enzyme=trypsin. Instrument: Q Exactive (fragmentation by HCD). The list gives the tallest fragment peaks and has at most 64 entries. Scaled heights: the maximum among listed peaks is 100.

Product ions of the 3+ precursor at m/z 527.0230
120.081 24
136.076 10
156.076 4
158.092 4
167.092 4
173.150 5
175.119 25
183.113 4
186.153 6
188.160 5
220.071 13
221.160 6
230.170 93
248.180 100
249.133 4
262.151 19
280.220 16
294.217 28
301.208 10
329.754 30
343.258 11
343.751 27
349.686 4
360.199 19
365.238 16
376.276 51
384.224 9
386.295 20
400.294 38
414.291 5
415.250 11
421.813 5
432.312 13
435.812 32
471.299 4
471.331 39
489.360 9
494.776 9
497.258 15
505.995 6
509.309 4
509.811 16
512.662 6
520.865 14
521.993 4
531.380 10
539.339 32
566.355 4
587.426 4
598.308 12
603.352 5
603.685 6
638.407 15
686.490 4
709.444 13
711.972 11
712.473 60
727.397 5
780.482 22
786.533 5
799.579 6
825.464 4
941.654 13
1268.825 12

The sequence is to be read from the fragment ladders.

The neutral mass is 1578.047 Da for the 3+ precursor at m/z 527.0230.

y series, read from the C-terminus, starting from water plus a proton (19.018):
y1 376.276: +357.258 = K(+229.16)
y2 539.339: +163.063 = Y
y3 638.407: +99.068 = V
y4 709.444: +71.037 = A
y5 780.482: +71.038 = A
Taking the last y ion from MH+ leaves 798.57 = a stretch that the mass alone does not identify

Here is the b series, read from the N-terminus and starting from a proton (1.007):
b1 587.426: +586.419 = K(+229.16) with the terminal +229.16
b2 686.490: +99.064 = V
b3 799.579: +113.089 = L/I
b5 941.654: +142.075 = maybe A + A
From the last b ion to the whole peptide (MH+, less water): 619.39 = a stretch that the mass alone does not identify

Spectrum assigned to (tmt)-K(tmt)VLAAVYK(tmt) (calc. 1578.048 Da). Note that the steps do not separate L from I.

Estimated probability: 0.99
Fragment ions:
376.276	y1 +K(tmt)
539.339	y2 +Y
638.407	y3 +V
709.444	y4 +A
780.482	y5 +A
587.426	b1 +(tmt)-K(tmt)
294.217	b1++
686.490	b2 +V
343.751	b2++
799.579	b3 +L
400.294	b3++
435.812	b4++ +A
941.654	b5 +A
471.331	b5++
520.865	b6++ +V
136.076	immonium Y
230.170	intact tag